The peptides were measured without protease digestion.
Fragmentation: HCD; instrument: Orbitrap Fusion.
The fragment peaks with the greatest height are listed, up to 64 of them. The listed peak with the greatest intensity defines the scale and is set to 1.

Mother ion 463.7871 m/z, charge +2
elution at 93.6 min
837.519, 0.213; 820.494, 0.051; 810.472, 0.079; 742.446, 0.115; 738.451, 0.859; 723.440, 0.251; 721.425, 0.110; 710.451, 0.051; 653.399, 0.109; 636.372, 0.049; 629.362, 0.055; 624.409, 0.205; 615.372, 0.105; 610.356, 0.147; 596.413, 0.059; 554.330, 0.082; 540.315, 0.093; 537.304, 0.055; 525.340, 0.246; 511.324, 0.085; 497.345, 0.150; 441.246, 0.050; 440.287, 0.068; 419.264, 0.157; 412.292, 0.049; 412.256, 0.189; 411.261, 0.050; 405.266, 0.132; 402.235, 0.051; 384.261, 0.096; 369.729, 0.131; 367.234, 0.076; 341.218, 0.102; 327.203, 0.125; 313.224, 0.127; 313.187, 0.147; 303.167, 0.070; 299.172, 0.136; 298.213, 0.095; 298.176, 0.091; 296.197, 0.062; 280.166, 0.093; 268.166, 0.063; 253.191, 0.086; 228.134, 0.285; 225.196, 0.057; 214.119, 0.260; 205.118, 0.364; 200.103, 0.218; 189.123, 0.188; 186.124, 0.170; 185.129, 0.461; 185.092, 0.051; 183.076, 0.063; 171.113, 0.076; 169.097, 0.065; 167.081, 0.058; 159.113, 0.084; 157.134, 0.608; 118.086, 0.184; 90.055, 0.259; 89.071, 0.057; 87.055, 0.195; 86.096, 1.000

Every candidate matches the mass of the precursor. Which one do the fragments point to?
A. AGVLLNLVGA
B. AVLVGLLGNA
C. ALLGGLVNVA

C - ALLGGLVNVA. Per candidate, the matched b and y ions number 4 for A, 4 for B and 13 for C.

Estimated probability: 99%
Ions assigned: immonium L/I (86.096), immonium N (87.055), y1 (90.055), a2 (157.134), y2-H2O (171.113), b2 (185.129), internal VN-CO (186.124), y2 (189.123), internal VN (214.119), internal LGG (228.134), b3 (298.213), y3 (303.167), internal VNV (313.187), internal LVN (327.203), internal LLGG (341.218), a5 (384.261), y4 (402.235), b5 (412.256), a6 (497.345), b6 (525.340), a7 (596.413), b7 (624.409), y7 (629.362), a8 (710.451), b8-NH3 (721.425), b8 (738.451), y8 (742.446), b9-NH3 (820.494), b9 (837.519)